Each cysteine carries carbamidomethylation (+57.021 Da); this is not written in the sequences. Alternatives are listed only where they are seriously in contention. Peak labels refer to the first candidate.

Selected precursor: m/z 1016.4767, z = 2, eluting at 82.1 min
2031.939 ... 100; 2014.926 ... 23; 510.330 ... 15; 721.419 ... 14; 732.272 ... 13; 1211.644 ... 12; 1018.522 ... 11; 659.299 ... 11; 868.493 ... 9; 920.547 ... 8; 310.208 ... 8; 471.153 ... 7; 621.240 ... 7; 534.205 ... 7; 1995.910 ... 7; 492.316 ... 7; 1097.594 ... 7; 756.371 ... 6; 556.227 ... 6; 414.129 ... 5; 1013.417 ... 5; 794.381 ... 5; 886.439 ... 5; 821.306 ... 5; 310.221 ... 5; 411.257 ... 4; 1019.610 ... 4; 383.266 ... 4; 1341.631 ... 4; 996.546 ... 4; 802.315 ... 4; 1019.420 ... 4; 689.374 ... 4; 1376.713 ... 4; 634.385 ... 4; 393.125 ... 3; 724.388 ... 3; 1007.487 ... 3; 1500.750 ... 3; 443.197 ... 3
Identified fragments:
y5 634.39
y6 +S 721.42
y7 +F 868.49
y8 +Q 996.55
y9 +T 1097.59
y10 +N 1211.64
y15 2+ 886.44
b4 534.21
b5 +S 621.24
b7 +EA 821.31
b6-H2O 732.27
a3 393.13
precursor-H2O 2+ 1007.49
precursor 2031.94
Possible peptides:
1. MECLSEANTQFSLNLFK (99%)
Modified residues: only the fixed ones
Precursor mass error: -2.6 ppm
Bonds covered: 9 of 16
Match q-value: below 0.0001
Residues whose order the peaks leave open: M1-E2, C3-L4, E6-A7, L13-K17

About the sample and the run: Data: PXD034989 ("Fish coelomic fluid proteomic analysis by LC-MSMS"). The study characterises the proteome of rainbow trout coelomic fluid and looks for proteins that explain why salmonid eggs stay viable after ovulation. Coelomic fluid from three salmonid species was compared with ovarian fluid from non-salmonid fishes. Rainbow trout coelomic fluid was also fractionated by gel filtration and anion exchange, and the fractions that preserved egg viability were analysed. Digestion was done with trypsin. The instrument in this experiment was timsTOF Pro.